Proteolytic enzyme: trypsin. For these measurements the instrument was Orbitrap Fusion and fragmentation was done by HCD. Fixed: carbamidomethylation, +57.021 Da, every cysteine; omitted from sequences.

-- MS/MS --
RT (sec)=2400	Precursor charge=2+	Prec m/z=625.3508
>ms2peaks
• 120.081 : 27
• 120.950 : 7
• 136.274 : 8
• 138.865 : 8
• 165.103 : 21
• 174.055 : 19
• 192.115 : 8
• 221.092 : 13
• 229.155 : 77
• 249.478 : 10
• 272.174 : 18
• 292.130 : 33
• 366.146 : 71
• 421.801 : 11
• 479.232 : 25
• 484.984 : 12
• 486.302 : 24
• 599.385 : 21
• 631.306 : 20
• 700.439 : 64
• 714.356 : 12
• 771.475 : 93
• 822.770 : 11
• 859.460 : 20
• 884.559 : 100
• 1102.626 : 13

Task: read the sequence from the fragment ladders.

Neutral precursor mass: 1248.687 Da, from m/z 625.3508 at charge 2+.

y ions in order from the C-terminus, measured from water plus a proton (19.018):
y2 272.174: +253.156 = a gap consistent with P + R
y4 486.302: +214.128 = a gap consistent with L/I + T
y5 599.385: +113.083 = L/I
y6 700.439: +101.054 = T
y7 771.475: +71.036 = A
y8 884.559: +113.084 = L/I
y ion 1102.626: +218.067 = a gap consistent with A + M(+15.99), or M + S
Between the last y ion and the whole peptide (MH+): 147.07 = F

The b ions, taken from the N-terminus, build up from a proton (1.007):
b ion 366.146: +365.139 = a gap, not read here
b ion 479.232: +113.086 = L/I

What the steps support is F[gap 218.067]LATL[gap 214.128][gap 253.156]; they leave the rest open. Mass does not tell L from I, so L stands for either.

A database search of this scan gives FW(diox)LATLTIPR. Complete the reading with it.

- W(diox): calculated 218.069, observed 218.067
- TI: calculated 214.132, observed 214.128
- PR: calculated 253.154, observed 253.156
Calculated mass 1248.687 Da; observed 1248.687 Da.

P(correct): 90%
Explained peaks: 884.559: y8, 771.475: y7, 366.146: b2, 700.439: y6, 120.081: immonium F, 479.232: b3, 486.302: y4, 599.385: y5, 272.174: y2, 1102.626: y9